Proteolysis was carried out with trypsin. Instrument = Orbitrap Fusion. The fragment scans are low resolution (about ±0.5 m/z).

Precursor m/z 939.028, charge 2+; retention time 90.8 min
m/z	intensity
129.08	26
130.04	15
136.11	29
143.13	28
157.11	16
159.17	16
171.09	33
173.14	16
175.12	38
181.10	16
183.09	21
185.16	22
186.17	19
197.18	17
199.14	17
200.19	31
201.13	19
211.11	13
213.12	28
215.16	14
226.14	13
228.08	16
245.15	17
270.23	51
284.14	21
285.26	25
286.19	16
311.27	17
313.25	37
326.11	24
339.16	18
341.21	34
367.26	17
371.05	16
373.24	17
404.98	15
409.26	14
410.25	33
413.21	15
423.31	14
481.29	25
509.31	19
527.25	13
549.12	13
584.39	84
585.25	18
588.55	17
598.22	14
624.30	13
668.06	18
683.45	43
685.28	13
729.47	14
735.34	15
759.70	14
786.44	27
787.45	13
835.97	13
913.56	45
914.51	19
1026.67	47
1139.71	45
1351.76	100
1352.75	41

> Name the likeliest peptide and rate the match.
GLVAANPDLLTEVPGGVVR
Confidence: high, 99%

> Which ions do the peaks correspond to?
143.13 a2 | 157.11 y1-H2O | 171.09 b2 | 175.12 y1 | 270.23 b3 | 313.25 a4 | 341.21 b4 | 373.24 y3 | 509.31 b6-NH3 | 584.39 y6 | 585.25 y6 isotope | 683.45 y7 | 913.56 y9 | 914.51 y9 isotope | 1026.67 y10 | 1139.71 y11 | 1351.76 y13 | 1352.75 y13 isotope

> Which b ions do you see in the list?
b2, b3 and b4.

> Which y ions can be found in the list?
y1, y3, y6, y7, y9, y10, y11 and y13.